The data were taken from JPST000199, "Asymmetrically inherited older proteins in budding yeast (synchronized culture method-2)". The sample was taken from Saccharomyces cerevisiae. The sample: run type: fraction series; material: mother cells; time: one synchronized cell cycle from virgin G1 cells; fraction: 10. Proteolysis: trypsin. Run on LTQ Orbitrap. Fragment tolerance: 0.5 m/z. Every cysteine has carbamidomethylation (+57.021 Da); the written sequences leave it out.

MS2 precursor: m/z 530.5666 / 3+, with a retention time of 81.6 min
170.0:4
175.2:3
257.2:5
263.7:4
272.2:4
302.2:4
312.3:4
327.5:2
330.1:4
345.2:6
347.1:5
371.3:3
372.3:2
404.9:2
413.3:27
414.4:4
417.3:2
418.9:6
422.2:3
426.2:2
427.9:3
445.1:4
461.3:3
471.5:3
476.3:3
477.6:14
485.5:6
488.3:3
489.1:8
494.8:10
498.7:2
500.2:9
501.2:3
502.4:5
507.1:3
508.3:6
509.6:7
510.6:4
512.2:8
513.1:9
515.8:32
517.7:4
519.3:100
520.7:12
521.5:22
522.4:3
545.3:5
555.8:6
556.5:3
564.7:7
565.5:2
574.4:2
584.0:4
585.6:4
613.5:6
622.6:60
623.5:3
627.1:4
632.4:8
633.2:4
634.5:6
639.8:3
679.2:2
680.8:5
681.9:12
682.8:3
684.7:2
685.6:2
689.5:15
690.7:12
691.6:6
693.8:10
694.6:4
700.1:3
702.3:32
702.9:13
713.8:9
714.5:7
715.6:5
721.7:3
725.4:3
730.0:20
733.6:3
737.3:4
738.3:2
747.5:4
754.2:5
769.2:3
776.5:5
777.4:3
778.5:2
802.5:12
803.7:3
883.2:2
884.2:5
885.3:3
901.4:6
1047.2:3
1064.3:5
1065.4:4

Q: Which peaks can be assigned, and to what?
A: 175.2 y1, 312.3 y2, 347.1 b2, 413.3 y3, 414.4 y3 13C, 500.2 y7²⁺, 622.6 y9²⁺, 689.5 y5, 702.3 y10²⁺, 754.2 b5, 901.4 b6, 1064.3 b7, 1065.4 b7 13C

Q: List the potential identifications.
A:
1) WCDEYFYITHR, 0.99

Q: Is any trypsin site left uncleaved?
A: There are none.

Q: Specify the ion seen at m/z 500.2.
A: The ion observed at m/z 500.2 is y7²⁺. It represents the last 7 residues (YFYITHR), charge 2+.

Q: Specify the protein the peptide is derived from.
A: Oxygen-dependent coproporphyrinogen-III oxidase (HEM13, P11353), residues 192 to 202.